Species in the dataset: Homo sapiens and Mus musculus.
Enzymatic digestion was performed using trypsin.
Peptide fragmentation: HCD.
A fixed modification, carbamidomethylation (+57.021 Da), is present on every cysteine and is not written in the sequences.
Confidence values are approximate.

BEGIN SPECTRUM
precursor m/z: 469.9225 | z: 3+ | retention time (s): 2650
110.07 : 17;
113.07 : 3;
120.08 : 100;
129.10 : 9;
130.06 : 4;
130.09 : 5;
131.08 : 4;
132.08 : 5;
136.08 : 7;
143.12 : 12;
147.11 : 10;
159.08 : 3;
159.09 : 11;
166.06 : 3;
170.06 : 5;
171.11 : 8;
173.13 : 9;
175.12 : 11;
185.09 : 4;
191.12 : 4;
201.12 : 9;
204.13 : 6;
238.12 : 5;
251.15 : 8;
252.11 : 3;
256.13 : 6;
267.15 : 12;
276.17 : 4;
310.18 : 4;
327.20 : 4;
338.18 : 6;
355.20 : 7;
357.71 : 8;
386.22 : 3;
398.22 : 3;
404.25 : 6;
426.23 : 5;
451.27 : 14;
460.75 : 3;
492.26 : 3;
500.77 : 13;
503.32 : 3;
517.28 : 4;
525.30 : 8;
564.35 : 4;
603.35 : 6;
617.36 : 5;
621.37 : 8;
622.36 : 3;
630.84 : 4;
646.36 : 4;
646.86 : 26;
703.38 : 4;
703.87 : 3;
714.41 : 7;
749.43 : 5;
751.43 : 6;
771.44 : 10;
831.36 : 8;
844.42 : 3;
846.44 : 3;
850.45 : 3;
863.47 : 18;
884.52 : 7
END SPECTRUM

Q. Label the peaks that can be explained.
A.
175.12: y1
338.18: y2
451.27: y3
564.35: y4
621.37: y5
749.43: y6
863.47: y7
500.77: y8^2
630.84: y10^2
844.42: b7
846.44: y7-NH3
492.26: y8-NH3^2
267.15: a2
143.12: internal GI-CO
171.11: internal GI
251.15: internal LH
252.11: internal HN
398.22: internal FLH
110.07: immonium H
120.08: immonium F
136.08: immonium Y

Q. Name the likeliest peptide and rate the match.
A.
- FFLHNQGIIYR (confidence 99%)

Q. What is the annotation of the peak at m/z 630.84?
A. The peak at m/z 630.84 comes from y10^2, that is, the last 10 residues (FLHNQGIIYR), charge 2+.

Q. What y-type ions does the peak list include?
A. y1, y2, y3, y4, y5, y6, y7, y8 and y10.

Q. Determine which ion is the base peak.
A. That peak, m/z 120.08, is immonium F: the immonium ion of phenylalanine.